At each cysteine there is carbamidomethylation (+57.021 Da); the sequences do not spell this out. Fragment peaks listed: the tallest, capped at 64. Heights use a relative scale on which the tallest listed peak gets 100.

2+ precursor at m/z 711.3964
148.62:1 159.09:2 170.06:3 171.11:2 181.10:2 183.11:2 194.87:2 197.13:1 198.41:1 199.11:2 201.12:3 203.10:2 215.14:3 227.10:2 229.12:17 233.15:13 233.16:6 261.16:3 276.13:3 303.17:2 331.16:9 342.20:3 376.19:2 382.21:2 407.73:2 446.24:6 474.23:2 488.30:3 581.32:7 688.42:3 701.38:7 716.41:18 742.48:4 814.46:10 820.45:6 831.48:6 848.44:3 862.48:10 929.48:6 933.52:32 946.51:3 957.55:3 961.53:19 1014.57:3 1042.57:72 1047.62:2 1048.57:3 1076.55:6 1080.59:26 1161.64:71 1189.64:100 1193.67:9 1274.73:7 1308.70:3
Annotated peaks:
233.15,y2
862.48,y8
933.52,y9
1080.59,y10
1193.67,y11
1308.70,y12
229.12,b2
342.20,b3
716.41,b6
1042.57,b10
1189.64,b11
215.14,y2-H2O
201.12,a2
688.42,a6
1014.57,a10
1161.64,a11
171.11,internal PT-CO
181.10,internal PT-H2O
199.11,internal PT
233.16,internal IF-CO
261.16,internal IF
276.13,internal AGF
376.19,internal DIF
474.23,internal PTAGF
488.30,internal IFAR
Peptide: IDIFARPTAGFIT
Reliability: almost certain
Modifications: none
Theoretical neutral mass: 1420.7715 Da
Mass error: +4.8 ppm
Share of listed intensity explained: 76%
Bonds covered: 8 of 12
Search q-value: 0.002
Species: Mus musculus
Observed mass: 1420.778 Da

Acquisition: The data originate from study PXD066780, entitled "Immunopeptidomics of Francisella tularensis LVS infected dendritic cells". No protease digestion was performed before the peptides were measured. Analysis was carried out on Q Exactive.